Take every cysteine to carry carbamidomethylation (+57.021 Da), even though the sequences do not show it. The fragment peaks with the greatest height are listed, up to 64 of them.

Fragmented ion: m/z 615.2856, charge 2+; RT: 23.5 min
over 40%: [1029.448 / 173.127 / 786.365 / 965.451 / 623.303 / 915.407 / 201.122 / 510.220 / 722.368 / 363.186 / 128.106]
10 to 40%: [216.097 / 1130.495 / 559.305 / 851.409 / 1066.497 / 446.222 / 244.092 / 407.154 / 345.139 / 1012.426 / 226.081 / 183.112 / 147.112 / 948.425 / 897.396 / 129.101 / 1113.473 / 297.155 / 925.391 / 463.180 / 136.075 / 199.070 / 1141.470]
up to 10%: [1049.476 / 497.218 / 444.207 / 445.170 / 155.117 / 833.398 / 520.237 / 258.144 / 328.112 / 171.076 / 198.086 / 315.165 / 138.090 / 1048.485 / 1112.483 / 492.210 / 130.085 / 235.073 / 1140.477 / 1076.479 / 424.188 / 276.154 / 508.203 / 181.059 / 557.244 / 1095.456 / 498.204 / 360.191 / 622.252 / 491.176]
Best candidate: VTNEYLM(+15.99)SEK
Confidence in the match: near certain, 99%
Theoretical neutral mass: 1228.5646 Da; Precursor mass error: -6.4 ppm; Explained intensity: 85%; Bond coverage: 9 of 9; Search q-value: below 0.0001; Source protein: Uncharacterized protein (Fjoh_4600, A5FB20); Organism: Flavobacterium johnsoniae; Residues whose order the peaks leave open: none
Annotation: 147.11 -> y1; 276.15 -> y2; 363.19 -> y3; 510.22 -> y4; 623.30 -> y5; 786.37 -> y6; 915.41 -> y7; 1029.45 -> y8; 1130.50 -> y9; 201.12 -> b2; 315.17 -> b3; 444.21 -> b4; 129.10 -> y1-H2O; 130.09 -> y1-NH3; 258.14 -> y2-H2O; 446.22 -> y4-CH4SO; 492.21 -> y4-H2O; 559.31 -> y5-CH4SO; 722.37 -> y6-CH4SO; 851.41 -> y7-CH4SO; 897.40 -> y7-H2O; 965.45 -> y8-CH4SO; 1012.43 -> y8-NH3; 1066.50 -> y9-CH4SO; 1112.48 -> y9-H2O; 1113.47 -> y9-NH3; 557.24 -> y9-NH3(2+); 183.11 -> b2-H2O; 297.16 -> b3-H2O; 173.13 -> a2; 198.09 -> internal TN-H2O; 216.10 -> internal TN; 226.08 -> internal NE-H2O; 235.07 -> internal M(+15.99)S; 244.09 -> internal NE; 345.14 -> internal TNE; 407.15 -> internal NEY; 424.19 -> internal YLM(+15.99); 508.20 -> internal TNEY; 520.24 -> internal NEYL; 136.08 -> Imm-Y

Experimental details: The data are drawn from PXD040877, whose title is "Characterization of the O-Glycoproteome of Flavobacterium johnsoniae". In terms of species, the sample is from Flavobacterium johnsoniae UW101. The protein sample was treated with trypsin for digestion. The data come from Orbitrap Fusion Lumos.